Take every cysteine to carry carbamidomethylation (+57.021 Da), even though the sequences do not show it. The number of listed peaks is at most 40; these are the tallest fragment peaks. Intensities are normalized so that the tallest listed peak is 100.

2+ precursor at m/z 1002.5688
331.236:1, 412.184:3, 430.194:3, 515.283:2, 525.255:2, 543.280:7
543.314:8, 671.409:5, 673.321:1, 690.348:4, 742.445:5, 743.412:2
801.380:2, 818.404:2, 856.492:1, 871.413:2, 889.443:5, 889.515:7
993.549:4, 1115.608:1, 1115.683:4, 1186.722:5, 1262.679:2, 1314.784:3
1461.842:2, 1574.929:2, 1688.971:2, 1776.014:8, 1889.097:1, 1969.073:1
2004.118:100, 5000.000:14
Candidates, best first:
  DLSNIFQAILFAKPDAIK (confident)
Modified residues: none
Bonds covered: 13 of 17
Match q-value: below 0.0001
Measured neutral mass: 2003.123 Da
Order taken from the database: P14-D15, A16-K18
Annotated peaks:
331.236:1 [y3], 412.184:3 [b4-H2O], 430.194:3 [b4], 515.283:2 [a5], 525.255:2 [none], 543.280:7 [b5]
543.314:8 [y5], 671.409:5 [y6], 673.321:1 [b6-NH3], 690.348:4 [b6], 742.445:5 [y7], 743.412:2 [none]
801.380:2 [b7-NH3], 818.404:2 [b7], 856.492:1 [none], 871.413:2 [none], 889.443:5 [b8], 889.515:7 [y8]
993.549:4 [parent-H2O^2], 1115.608:1 [b10], 1115.683:4 [y10], 1186.722:5 [y11], 1262.679:2 [b11], 1314.784:3 [y12]
1461.842:2 [y13], 1574.929:2 [y14], 1688.971:2 [y15], 1776.014:8 [y16], 1889.097:1 [y17], 1969.073:1 [none]
2004.118:100 [parent], 5000.000:14 [none]

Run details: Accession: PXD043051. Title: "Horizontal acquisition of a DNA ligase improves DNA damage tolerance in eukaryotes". This one is from Adineta vaga. Experimental condition: material: whole animal soluble protein extract. The digesting enzyme was trypsin. Spectra from timsTOF Pro.